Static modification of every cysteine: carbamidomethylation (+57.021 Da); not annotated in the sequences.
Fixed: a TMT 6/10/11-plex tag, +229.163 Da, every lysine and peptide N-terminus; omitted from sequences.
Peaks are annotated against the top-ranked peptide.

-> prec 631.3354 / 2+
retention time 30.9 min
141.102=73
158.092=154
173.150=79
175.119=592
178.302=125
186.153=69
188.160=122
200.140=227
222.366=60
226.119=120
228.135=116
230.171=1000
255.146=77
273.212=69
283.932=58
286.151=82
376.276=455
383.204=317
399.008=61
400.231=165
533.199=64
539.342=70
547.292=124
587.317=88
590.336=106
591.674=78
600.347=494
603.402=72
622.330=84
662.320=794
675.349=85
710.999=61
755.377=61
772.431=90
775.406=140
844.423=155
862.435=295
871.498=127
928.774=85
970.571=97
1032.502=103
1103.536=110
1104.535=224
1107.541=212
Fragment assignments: y1 at 175.119, y3 at 400.231, y5 at 600.347, y7 at 844.423, b3 at 547.292, b4 at 662.320, b5 at 775.406, b6 at 862.435, y1-NH3 at 158.092, y2-NH3 at 286.151, y3-NH3 at 383.204, p-H2O^2 at 622.330, int(PQ) at 226.119, cleaved tag at 230.171
Sequences that fit:
#1 STEDLSPQR, probability 0.99
PTMs: only the fixed ones
Theoretical neutral mass: 1260.6513 Da
Precursor mass error: +3.9 ppm
Explained intensity: 58%
Cleavages seen: 6 of 8
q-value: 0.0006

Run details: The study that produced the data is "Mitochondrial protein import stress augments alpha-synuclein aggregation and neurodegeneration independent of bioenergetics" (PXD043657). The analysed material came from Mus musculus. The enzyme used for digestion was trypsin. Acquisition instrument: Orbitrap Fusion Lumos.